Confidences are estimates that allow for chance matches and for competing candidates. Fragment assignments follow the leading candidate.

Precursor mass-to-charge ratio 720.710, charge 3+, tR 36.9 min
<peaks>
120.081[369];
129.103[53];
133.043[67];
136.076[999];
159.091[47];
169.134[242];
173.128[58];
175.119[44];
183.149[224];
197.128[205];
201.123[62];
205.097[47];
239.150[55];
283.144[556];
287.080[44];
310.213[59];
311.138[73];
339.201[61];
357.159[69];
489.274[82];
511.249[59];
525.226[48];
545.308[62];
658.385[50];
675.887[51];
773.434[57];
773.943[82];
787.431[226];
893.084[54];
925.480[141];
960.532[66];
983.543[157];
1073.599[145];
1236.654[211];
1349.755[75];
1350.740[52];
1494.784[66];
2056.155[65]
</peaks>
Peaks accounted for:
120.081  immonium F
129.103  y1-H2O
133.043  immonium C(cam)
136.076  immonium Y
169.134  int PV-CO
197.128  int PV
205.097  int FG
283.144  a2
310.213  int PVI
311.138  b2
357.159  int C(+57.02)PV
773.434  y13++
773.943  y13++ isotope
925.480  y16++
960.532  y8
1073.599  y9
1236.654  y10
1349.755  y11
First choice: YFGSC(+57.02)PVIYIQGRPFEVK
Posterior probability: 90%
Mods: carbamidomethylation on C5
Elemental formula: C102H150N24O26S
Calculated mass: 2159.0874 Da
Explained intensity: 69%
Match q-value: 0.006
Taxon: Homo sapiens
Neutral mass: 2159.108 Da

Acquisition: organism=Homo sapiens. The proteins were cleaved with trypsin. Fragmentation by HCD; spectra measured on Q Exactive.